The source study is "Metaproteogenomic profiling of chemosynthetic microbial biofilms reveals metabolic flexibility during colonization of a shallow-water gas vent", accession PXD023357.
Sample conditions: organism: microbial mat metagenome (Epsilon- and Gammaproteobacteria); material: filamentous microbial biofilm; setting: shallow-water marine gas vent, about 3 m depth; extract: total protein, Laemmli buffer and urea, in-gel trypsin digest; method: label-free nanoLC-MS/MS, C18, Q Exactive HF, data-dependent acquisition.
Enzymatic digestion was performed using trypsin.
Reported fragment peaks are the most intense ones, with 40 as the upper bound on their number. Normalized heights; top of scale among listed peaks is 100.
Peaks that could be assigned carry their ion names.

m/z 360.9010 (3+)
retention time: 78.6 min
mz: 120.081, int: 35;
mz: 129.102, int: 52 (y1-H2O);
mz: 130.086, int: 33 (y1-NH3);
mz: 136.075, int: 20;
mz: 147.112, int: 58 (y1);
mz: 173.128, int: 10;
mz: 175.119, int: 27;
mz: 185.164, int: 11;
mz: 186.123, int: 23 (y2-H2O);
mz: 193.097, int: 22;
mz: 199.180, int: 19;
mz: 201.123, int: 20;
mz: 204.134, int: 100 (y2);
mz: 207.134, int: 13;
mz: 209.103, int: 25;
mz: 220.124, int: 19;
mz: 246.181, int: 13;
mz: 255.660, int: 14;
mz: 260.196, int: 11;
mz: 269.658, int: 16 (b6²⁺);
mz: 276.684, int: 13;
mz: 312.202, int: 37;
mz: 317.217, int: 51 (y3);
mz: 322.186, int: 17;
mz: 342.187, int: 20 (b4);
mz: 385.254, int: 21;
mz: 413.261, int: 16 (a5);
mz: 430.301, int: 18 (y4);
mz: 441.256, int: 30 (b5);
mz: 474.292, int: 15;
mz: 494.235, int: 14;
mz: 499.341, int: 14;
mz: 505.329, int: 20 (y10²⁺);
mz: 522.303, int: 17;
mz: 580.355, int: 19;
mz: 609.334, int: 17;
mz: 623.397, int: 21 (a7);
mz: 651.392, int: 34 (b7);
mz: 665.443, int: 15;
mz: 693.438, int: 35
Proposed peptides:
- AGGRVPLIIGK - 99%
Modifications: none
Mass error: -0.3 ppm
Intensity explained: 50%
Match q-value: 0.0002
Residues the ladder does not order: G2-R4